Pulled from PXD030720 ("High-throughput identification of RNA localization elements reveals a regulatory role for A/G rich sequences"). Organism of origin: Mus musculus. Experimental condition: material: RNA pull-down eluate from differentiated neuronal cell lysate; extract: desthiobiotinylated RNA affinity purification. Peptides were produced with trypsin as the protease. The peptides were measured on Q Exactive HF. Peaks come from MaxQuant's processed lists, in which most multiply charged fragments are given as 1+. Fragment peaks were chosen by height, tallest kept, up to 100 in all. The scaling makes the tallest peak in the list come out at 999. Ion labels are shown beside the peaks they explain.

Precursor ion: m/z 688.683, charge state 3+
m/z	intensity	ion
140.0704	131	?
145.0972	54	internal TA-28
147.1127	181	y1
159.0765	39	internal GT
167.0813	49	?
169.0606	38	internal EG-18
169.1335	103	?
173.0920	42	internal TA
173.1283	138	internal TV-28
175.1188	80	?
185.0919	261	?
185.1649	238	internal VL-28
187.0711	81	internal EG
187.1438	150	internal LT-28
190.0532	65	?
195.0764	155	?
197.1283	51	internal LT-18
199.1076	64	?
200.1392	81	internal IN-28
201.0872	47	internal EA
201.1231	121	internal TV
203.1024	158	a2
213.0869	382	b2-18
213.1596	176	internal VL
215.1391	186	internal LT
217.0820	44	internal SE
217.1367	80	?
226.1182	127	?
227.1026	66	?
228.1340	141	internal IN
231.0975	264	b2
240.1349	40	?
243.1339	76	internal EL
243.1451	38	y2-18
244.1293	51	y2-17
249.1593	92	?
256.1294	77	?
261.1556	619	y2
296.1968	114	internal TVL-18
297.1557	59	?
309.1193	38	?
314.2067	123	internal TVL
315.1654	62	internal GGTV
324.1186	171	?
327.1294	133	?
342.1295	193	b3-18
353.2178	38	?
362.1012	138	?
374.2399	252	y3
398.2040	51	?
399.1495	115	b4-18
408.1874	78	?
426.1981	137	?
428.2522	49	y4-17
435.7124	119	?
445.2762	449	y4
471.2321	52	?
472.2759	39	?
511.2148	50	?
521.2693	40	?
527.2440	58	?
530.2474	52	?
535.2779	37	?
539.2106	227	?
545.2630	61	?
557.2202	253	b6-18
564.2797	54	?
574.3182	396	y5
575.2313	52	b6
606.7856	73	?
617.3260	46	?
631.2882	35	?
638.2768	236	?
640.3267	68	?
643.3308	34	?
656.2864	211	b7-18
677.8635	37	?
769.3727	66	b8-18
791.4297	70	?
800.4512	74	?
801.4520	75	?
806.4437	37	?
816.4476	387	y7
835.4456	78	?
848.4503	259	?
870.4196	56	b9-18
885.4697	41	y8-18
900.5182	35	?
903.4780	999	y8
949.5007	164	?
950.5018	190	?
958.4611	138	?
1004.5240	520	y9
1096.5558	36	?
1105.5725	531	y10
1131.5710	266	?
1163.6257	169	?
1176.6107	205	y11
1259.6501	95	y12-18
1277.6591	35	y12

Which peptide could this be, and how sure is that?
  ETEGGTVLTATTSELEAINK (0.99)

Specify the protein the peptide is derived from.
Structural maintenance of chromosomes protein 3 (Smc3, Q9CW03), residues 852 to 871.